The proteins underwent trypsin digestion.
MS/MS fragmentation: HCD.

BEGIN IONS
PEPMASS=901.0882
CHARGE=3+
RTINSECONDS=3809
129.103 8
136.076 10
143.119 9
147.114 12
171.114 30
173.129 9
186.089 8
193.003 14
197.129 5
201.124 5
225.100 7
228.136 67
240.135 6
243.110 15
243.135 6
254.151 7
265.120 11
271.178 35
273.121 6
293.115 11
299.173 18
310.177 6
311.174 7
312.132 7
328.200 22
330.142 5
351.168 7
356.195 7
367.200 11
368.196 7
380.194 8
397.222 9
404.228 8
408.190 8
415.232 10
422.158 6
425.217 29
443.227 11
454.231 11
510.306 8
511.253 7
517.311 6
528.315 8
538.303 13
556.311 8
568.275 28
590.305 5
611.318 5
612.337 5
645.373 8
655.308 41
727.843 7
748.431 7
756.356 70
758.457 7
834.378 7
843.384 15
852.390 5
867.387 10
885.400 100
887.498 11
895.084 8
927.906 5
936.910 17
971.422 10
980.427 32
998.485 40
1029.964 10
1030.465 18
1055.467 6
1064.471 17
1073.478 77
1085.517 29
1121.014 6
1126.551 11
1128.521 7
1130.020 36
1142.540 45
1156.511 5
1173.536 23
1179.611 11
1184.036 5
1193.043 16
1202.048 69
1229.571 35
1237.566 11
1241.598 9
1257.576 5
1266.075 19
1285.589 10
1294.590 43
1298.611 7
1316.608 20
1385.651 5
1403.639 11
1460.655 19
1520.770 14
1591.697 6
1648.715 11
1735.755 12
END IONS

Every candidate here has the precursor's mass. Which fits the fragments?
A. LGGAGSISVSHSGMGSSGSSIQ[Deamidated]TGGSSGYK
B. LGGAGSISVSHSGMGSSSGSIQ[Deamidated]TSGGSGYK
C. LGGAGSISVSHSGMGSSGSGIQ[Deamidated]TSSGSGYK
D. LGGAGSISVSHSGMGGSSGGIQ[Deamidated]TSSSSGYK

It's B: LGGAGSISVSHSGMGSSSGSIQ[Deamidated]TSGGSGYK.

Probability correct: 0.99
Fragment assignments: y1 at 147.114; y2 at 310.177; y3 at 367.200; y4 at 454.231; y5 at 511.253; y6 at 568.275; y7 at 655.308; y8 at 756.356; y9 at 885.400; y10 at 998.485; y11 at 1085.517; y12 at 1142.540; y13 at 1229.571; y14 at 1316.608; y15 at 1403.639; y16 at 1460.655; y17 at 1591.697; y18 at 1648.715; y19 at 1735.755; y20^2+ at 936.910; y21^2+ at 980.427; y22^2+ at 1029.964; y23^2+ at 1073.478; y24^2+ at 1130.020; y25^2+ at 1173.536; y26^2+ at 1202.048; y27^2+ at 1237.566; y28^2+ at 1266.075; y29^2+ at 1294.590; b2 at 171.114; b3 at 228.136; b4 at 299.173; b5 at 356.195; b6 at 443.227; b7 at 556.311; b14 at 1241.598; b15 at 1298.611; b16 at 1385.651; b20^2+ at 852.390; y1-H2O at 129.103; y9-H2O at 867.387; y20-H2O^2+ at 927.906; y21-H2O^2+ at 971.422; y23-H2O^2+ at 1064.471; y24-H2O^2+ at 1121.014; y26-H2O^2+ at 1193.043; y29-H2O^2+ at 1285.589; b6-H2O at 425.217; b7-H2O at 538.303; b17-H2O^2+ at 727.843; b20-H2O^2+ at 843.384; a2 at 143.119; a4 at 271.178; a5 at 328.200; a6 at 415.232; a7 at 528.315; p-H2O^3+ at 895.084; SI-CO internal at 173.129; GGA internal at 186.089; SI internal at 201.124; SH internal at 225.100; GGAG internal at 243.110; IQ[Deamidated] internal at 243.135; GAGS internal at 273.121; SHS internal at 312.132; Imm-Y at 136.076; y22^2+ iso1 at 1030.465